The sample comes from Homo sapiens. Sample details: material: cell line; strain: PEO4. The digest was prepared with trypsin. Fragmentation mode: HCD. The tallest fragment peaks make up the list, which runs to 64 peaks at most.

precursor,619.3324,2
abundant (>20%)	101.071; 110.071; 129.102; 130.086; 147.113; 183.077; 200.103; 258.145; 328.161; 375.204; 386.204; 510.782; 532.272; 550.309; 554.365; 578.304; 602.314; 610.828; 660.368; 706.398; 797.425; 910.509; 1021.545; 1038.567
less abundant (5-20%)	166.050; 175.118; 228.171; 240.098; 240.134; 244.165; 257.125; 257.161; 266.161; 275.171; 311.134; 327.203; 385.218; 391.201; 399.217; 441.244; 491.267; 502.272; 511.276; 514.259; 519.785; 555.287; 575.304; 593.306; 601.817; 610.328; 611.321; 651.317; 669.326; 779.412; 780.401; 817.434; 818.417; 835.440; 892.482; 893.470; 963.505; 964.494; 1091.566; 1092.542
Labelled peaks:
mz,ion
147.11,y1
275.17,y2
532.27,y4
660.37,y5
797.43,y6
399.22,y6++
910.51,y7
1038.57,y8
519.79,y8++
200.10,b2
328.16,b3
441.24,b4
578.30,b5
706.40,b6
835.44,b7
963.51,b8
1091.57,b9
129.10,y1-H2O
130.09,y1-NH3
257.16,y2-H2O
258.15,y2-NH3
385.22,y3-H2O
386.20,y3-NH3
514.26,y4-H2O
779.41,y6-H2O
780.40,y6-NH3
1021.55,y8-NH3
510.78,y8-H2O++
511.28,y8-NH3++
575.30,y9-NH3++
183.08,b2-NH3
311.13,b3-NH3
817.43,b7-H2O
818.42,b7-NH3
550.31,a5
610.33,precursor-H2O++
610.83,precursor-NH3++
257.13,int QQ
266.16,int HK
101.07,immonium Q
110.07,immonium H
First choice: AQQLHKEQQK
Assignment confidence: firm
Lower-ranked matches: nothing close
Mods: none | Formula: C52H88N18O17 | Theoretical neutral mass: 1236.6575 Da | Precursor error: -5.8 ppm | Backbone bonds with an ion: 8 of 9 | Protein match: Cytochrome c oxidase assembly factor 7 (COA7, Q96BR5) | Residues: 214-223 | Taxon: Homo sapiens | Precursor neutral mass: 1236.650 Da | Order taken from the database: A1-Q2